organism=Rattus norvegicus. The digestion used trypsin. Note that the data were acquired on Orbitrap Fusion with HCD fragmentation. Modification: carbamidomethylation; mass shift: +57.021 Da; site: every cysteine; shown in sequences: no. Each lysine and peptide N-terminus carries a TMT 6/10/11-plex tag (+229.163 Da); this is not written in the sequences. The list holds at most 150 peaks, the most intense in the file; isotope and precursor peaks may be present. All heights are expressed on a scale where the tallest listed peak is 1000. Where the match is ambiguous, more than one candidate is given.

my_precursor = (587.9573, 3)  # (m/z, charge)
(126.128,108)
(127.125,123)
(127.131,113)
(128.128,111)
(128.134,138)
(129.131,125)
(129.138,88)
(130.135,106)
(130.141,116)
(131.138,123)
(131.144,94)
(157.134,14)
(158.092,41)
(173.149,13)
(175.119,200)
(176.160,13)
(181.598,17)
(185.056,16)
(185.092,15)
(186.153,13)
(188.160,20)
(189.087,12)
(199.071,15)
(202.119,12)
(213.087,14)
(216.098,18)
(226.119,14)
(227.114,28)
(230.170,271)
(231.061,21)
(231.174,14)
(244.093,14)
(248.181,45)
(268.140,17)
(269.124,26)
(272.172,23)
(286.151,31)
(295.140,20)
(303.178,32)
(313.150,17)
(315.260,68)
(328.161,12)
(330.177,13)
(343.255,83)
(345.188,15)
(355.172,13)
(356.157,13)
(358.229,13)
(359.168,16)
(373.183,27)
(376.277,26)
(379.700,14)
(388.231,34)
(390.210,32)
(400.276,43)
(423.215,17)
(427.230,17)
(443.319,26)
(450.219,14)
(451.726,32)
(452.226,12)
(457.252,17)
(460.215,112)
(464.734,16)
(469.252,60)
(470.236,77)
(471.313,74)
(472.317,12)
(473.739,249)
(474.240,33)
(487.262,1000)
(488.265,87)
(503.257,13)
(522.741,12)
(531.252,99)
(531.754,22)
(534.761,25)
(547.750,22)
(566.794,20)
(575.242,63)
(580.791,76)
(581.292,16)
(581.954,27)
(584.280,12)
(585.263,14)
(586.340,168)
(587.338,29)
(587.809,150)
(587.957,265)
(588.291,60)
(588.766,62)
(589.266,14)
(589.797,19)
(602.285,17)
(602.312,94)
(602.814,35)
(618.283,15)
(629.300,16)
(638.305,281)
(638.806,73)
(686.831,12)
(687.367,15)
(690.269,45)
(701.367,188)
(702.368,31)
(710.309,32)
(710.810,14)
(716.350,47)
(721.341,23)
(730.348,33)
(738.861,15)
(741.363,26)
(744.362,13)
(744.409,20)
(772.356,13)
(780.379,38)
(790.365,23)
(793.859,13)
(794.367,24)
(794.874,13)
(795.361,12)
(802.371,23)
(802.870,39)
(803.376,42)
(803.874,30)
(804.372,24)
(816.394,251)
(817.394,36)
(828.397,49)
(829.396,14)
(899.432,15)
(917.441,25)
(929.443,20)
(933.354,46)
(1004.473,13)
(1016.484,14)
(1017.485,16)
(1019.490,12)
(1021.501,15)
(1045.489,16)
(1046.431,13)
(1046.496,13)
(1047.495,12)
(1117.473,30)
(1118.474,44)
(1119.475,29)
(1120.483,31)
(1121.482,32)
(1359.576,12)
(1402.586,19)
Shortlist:
1. IGADDDTSRDPSQR (99%)
Formula: C67[13C]4H117N22[15N]O29
Monoisotopic mass: 1760.8492 Da
Error: +0.5 ppm
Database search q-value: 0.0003
Taxon: Rattus norvegicus
Neutral mass: 1760.850 Da
Order not fixed by the main ion series: none
Identified fragments:
y4 487.262
b10++ 638.305
intact tag 230.170
parent+++ 587.957
b6 816.394
y8++ 473.739
y1 175.119
b5 701.367
b4 586.340
reporter ion 128.134
reporter ion 129.131
reporter ion 131.138
reporter ion 127.125
reporter ion 130.141
reporter ion 127.131
int(DTSR) 460.215
reporter ion 128.128
reporter ion 126.128
reporter ion 130.135
y9++ 531.252
reporter ion 131.144
reporter ion 129.138
y4 13C 488.265
b1 343.255
y4-NH3 470.236
b9++ 580.791
b3 471.313
b10++ 13C 638.806
a1 315.260
parent+++ 13C 588.291
y4-H2O 469.252
y7-NH3 828.397
b2 400.276
y1-NH3 158.092
b6 13C 817.394
b12++ 730.348
y8++ 13C 474.240
y13++ 710.309
y3 390.210
y2 303.178
y2-NH3 286.151
b5 13C 702.368
b4 13C 587.338
y3-NH3 373.183
parent-H2O+++ 581.954
y6-NH3 741.363
a3 443.319
b7 917.441
b12-H2O++ 721.341
y9++ 13C 531.754
int(DD) 231.061
int(PSQ-H2O) 295.140
y8-NH3 929.443
y13-NH3 1402.586
int(SQ) 216.098
y7++ 423.215
int(PSQ) 313.150
y5 602.285
y8-H2O++ 464.734
int(SRD) 359.168
b10-H2O++ 629.300
b9++ 13C 581.292
int(PS) 185.092
int(TSR) 345.188
b7-H2O 899.432
y13++ 13C 710.810
intact tag 13C 231.174
y7-NH3 13C 829.396
int(DP) 213.087
y6++ 379.700
int(GAD) 244.093
y5-NH3 585.263
b8 1004.473
int(TS) 189.087
y5-H2O 584.280
y9-NH3++ 522.741
b11++ 686.831
b3 13C 472.317